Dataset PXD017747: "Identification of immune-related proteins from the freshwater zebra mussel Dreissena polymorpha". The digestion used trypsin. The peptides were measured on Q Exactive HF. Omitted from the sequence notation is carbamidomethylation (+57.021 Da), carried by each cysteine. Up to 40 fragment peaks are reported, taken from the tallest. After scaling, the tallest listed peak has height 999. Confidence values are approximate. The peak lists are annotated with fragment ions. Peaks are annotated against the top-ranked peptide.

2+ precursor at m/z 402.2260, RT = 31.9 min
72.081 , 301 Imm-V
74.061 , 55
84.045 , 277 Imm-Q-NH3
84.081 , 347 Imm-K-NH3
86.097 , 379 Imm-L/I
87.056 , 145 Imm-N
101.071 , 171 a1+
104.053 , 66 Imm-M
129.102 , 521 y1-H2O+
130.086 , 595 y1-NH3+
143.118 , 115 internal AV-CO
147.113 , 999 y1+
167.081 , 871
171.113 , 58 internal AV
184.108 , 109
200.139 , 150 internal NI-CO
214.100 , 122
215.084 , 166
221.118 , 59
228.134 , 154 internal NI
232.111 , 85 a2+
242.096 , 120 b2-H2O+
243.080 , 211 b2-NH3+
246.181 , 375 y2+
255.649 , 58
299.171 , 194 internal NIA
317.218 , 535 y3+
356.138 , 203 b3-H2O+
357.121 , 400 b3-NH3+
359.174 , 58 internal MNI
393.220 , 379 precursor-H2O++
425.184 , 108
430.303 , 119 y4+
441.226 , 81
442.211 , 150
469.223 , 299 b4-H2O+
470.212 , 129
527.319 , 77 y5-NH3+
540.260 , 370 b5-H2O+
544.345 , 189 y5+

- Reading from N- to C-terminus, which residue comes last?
  That is lysine (K).

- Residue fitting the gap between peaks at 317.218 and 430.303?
  The residue matching the gap of 113.085 is leucine or isoleucine (L/I), residue mass 113.084.

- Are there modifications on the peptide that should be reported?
  Negative.

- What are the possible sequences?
  QMNIAVK (confidence 0.99)